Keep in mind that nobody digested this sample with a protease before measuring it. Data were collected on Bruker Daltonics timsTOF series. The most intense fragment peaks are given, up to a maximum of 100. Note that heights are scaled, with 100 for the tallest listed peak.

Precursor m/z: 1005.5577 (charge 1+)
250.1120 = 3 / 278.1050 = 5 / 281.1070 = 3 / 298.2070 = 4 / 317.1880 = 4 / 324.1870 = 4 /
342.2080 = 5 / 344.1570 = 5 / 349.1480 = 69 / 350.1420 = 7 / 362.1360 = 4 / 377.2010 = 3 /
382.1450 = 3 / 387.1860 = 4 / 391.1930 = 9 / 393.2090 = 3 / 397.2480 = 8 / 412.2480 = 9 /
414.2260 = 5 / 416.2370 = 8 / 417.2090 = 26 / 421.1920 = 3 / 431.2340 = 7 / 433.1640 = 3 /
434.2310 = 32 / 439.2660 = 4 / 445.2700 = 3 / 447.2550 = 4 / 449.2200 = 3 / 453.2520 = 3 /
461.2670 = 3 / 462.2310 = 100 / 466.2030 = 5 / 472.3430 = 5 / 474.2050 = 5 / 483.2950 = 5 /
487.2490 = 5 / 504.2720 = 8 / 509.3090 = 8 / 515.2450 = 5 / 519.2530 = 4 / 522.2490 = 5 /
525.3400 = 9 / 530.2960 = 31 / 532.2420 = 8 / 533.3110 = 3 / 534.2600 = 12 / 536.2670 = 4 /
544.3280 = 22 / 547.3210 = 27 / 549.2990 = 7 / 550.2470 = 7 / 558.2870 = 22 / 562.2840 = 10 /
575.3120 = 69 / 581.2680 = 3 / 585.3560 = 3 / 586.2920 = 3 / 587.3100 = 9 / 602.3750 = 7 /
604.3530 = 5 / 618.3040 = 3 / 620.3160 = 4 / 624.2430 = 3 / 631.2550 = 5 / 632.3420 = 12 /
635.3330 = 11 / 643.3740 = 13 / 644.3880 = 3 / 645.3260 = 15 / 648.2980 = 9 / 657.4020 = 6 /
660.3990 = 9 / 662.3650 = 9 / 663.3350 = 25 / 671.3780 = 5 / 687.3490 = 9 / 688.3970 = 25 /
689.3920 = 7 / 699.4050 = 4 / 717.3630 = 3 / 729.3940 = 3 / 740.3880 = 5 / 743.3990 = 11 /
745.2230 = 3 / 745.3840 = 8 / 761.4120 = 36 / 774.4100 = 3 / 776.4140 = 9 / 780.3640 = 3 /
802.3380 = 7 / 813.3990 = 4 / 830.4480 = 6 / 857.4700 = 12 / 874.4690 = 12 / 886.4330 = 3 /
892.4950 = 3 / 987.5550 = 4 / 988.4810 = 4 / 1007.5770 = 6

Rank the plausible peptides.
AYNILIGEL (good)

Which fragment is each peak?
544.33 -> y5 | 657.40 -> y6 | 349.15 -> b3 | 462.23 -> b4 | 575.31 -> b5 | 688.40 -> b6 | 874.47 -> b8 | 558.29 -> b5-NH3 | 671.38 -> b6-NH3 | 434.23 -> a4 | 547.32 -> a5 | 660.40 -> a6 | 987.56 -> p-H2O | 391.19 -> int YNI | 504.27 -> int YNIL | 689.39 -> b6+i